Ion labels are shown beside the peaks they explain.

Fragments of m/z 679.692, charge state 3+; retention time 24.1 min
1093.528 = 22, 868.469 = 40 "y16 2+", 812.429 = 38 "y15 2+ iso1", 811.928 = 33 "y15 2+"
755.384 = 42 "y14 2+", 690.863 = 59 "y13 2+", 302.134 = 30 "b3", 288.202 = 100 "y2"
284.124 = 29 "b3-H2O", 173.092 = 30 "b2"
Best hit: ATELLEPAVAAAPERDDLR 0.90
Chemical formula: C87H145N25O31 | Bond coverage: 6 of 18 | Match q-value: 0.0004 | Precursor neutral mass: 2036.054 Da | Residues whose order the peaks leave open: A1-T2, P7-D17, L18-R19

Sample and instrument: Conditions of this sample: material: biological traces on historical clothing; extract: SDS-PAGE single band, trypsin digest. The sample was digested using trypsin. The instrument was Orbitrap Astral.